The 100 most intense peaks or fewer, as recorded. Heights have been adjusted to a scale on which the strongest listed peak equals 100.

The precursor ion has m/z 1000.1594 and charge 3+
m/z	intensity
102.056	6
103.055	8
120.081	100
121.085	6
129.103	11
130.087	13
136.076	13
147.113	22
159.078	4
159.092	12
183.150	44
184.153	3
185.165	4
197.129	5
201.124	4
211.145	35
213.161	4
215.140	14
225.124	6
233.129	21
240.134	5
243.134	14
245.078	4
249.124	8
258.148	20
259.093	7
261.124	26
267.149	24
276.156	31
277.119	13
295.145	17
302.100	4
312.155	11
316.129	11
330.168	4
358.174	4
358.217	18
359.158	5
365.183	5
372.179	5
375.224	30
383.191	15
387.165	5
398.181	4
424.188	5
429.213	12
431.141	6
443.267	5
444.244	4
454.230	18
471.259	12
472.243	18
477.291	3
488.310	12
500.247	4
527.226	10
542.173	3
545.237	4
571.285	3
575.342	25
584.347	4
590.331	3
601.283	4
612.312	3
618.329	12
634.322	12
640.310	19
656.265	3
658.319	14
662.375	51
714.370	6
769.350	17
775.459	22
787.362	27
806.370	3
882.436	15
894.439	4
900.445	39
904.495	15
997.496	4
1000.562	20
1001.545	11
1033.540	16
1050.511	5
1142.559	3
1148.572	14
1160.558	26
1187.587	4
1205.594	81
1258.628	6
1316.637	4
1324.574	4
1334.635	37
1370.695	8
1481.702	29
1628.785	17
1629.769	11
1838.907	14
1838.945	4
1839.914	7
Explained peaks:
147.113 y1 +K
276.156 y2 +E
375.224 y3 +V
488.310 y4 +L
575.342 y5 +S
662.375 y6 +S
775.459 y7 +I
904.495 y8 +E
1033.540 y9 +E
1148.572 y10 +D
1205.594 y11 +G
1334.635 y12 +E
1481.702 y13 +F
1628.785 y14 +F
1838.907 y16 +PI
243.134 b2 +EL
330.168 b3 +S
472.243 b5 +AA
658.319 b6 +W
787.362 b7 +E
900.445 b8 +L
997.496 b9 +P
1160.558 b10 +Y
1370.695 b12 +PI
129.103 y1-H2O
130.087 y1-NH3
258.148 y2-H2O
444.244 y8-NH3 2+
1187.587 y11-H2O
1316.637 y12-H2O
806.370 y14-NH3 2+
225.124 b2-H2O
312.155 b3-H2O
383.191 b4-H2O
454.230 b5-H2O
640.310 b6-H2O
769.350 b7-H2O
882.436 b8-H2O
1142.559 b10-H2O
102.056 a1
215.140 a2
159.078 internal SA
183.150 internal LP-CO
185.165 internal LV-CO
201.124 internal LS
211.145 internal LP
213.161 internal LV
233.129 internal PY-CO
245.078 internal DE
249.124 internal FE-CO
259.093 internal EE
261.124 internal PY
267.149 internal FF-CO
277.119 internal FE
295.145 internal FF
302.100 internal EGD
316.129 internal WE
358.174 internal PYP
372.179 internal EEI
387.165 internal AWE
424.188 internal FFE
429.213 internal WEL
431.141 internal EGDE
471.259 internal LPYP
500.247 internal AWEL
618.329 internal PYPIF
634.322 internal PIFFE
120.081 Imm-F
136.076 Imm-Y
159.092 Imm-W
121.085 Imm-F 13C
184.153 internal LP-CO 13C
1839.914 y16 13C
Candidate peptides:
- ELSAAWELPYPIFFEGDEEISSLVEK (confidence 99%)
PTMs: none
Formula: C140H204N28O45
Error: +0.9 ppm
Share of listed intensity explained: 88%
Bonds covered: 22 of 25
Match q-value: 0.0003
Taxon: Bacillus subtilis
Observed mass: 2997.456 Da

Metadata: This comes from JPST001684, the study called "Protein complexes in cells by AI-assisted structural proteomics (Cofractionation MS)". The biological material was derived from Bacillus subtilis subsp. subtilis str. 168. Sample conditions: strain: 168. The protease used was trypsin. The instrument was Q Exactive.